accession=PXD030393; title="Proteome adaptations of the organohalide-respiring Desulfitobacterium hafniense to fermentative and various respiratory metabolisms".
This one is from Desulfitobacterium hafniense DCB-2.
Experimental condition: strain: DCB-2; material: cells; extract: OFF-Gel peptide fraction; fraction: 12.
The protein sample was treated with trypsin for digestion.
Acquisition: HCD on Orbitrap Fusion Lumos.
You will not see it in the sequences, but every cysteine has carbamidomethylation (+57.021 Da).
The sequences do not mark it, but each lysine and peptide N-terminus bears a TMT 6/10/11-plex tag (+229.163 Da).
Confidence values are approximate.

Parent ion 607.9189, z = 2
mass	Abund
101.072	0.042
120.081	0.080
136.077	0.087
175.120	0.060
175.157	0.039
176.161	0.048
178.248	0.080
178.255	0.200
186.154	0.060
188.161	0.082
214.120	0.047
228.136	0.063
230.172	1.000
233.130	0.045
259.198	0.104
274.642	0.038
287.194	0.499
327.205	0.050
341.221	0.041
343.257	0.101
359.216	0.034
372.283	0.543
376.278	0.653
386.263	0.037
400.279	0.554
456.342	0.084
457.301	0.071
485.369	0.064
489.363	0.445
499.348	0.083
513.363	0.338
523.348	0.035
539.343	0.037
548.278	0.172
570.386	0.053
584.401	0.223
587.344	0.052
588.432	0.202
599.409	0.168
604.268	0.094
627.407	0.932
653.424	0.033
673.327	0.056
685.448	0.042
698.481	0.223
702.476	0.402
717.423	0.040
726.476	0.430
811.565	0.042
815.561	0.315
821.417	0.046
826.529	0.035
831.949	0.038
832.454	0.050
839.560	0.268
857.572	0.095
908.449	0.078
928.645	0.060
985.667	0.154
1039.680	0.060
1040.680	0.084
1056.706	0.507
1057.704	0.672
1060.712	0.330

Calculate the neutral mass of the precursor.
Result 1213.823 Da; calc: (m/z − 1.00728) × 2.

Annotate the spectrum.
376.278: y1 +K
489.363: y2 +L
588.432: y3 +V
702.476: y4 +N
815.561: y5 +I
928.645: y6 +I
287.194: b1 +G
400.279: b2 +I
513.363: b3 +I
627.407: b4 +N
726.476: b5 +V
839.560: b6 +L
685.448: y4-17
259.198: a1
372.283: a2
485.369: a3
698.481: a5
811.565: a6
599.409: prec-17(2+)
214.120: int NV
228.136: int IN
327.205: int INV
341.221: int IIN
230.172: cleaved tag

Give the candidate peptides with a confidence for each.
GIINVLK 99%

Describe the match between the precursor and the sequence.
Expected m/z 607.9155; deviation +5.6 ppm.

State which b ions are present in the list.
b1, b2, b3, b4, b5 and b6.

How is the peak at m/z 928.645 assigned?
The peak at m/z 928.645 is assigned to y6, which represents the last 6 residues (IINVLK), charge 1+.